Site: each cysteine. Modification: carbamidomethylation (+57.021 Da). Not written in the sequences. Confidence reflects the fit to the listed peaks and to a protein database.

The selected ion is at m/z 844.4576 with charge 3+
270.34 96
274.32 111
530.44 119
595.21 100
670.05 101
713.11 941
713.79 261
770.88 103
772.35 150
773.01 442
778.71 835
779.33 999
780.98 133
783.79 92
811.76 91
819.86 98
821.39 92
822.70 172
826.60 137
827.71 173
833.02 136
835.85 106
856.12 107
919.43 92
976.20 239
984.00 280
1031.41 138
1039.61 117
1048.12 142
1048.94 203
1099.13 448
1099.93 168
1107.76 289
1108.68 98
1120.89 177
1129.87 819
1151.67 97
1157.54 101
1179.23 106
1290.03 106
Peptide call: VVHTEQKAVDSLPLPRPSSSEVR, good
Mods: none
Mass error: +0.2 ppm
Explained intensity: 44%
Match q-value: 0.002
Observed mass: 2530.351 Da
Residues whose order the peaks leave open: H3-T4, Q6-K7, A8-V9, S11-E21
Assigned peaks: 274.32 -> y2, 713.11 -> y13++, 770.88 -> y14++, 984.00 -> y18++, 1048.12 -> y19++, 778.71 -> y21+++, 822.70 -> b7, 1107.76 -> b10, 1129.87 -> b21++, 1179.23 -> b22++, 1120.89 -> b21-H2O++, 1108.68 -> b10 M+1

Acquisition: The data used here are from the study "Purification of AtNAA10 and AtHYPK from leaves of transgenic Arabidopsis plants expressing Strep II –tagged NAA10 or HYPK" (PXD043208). Organism of origin: Arabidopsis thaliana. Sample details: material: leaf; time: 6 weeks after germination; medium: soil, short-day; extract: Strep-Tactin XT affinity pull-down eluate. Protein cleavage by trypsin. Run on Q Exactive HF, fragmented with CID. The fragment scans are low resolution (about ±0.5 m/z).